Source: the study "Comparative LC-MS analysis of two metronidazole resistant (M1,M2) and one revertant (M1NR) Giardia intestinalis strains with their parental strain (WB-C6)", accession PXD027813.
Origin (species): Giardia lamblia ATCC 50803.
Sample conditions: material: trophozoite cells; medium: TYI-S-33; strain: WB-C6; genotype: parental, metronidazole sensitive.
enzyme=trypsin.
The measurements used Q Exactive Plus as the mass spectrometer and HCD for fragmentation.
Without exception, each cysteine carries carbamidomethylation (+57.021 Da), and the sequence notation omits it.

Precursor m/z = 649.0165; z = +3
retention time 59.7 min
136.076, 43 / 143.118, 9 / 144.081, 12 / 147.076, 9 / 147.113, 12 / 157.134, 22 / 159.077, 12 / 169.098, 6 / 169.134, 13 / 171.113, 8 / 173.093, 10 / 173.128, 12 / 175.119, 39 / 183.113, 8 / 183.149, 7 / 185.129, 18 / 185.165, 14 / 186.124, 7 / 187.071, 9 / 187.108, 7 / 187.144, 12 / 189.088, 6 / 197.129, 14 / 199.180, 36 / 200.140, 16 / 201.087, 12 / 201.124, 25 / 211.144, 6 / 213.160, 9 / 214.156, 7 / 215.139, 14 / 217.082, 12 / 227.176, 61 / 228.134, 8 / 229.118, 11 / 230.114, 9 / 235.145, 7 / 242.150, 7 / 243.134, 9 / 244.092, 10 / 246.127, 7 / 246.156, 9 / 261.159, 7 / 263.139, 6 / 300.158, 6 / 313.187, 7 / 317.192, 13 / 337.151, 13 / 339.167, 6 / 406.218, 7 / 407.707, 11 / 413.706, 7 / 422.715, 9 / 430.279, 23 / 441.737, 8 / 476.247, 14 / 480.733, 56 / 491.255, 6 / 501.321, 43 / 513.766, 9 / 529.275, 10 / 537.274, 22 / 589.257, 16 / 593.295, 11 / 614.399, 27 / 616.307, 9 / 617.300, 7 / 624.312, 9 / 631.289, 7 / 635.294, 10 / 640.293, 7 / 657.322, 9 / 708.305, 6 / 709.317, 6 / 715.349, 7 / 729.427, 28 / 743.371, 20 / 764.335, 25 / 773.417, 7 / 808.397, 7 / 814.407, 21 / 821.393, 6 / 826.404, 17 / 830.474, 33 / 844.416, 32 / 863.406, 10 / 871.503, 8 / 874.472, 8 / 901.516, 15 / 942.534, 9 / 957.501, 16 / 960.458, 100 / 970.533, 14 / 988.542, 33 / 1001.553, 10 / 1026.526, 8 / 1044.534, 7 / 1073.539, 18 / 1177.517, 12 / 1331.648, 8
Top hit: KGVASNADTLSATDIAIAAR
Certainty: 99%
Molecular formula: C81H141N25O30; Calculated mass: 1944.0276 Da; Bonds covered: 13 of 19; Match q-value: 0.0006; Taxon: Giardia intestinalis; Neutral mass: 1944.028 Da; Termini: one end was not made by the enzyme; Stretches of unproven order: K1-G2, V3-D8
Explained peaks:
175.119 y1
246.156 y2
317.192 y3
430.279 y4
501.321 y5
614.399 y6
729.427 y7
830.474 y8
901.516 y9
988.542 y10
186.124 b2
743.371 b8
844.416 b9
422.715 b9^2
957.501 b10
1044.534 b11
1331.648 b14
970.533 y10-H2O
169.098 b2-NH3
826.404 b9-H2O
413.706 b9-H2O^2
1026.526 b11-H2O
513.766 b11-H2O^2
657.322 b14-H2O^2
228.134 int(GVA)
300.158 int(DIA)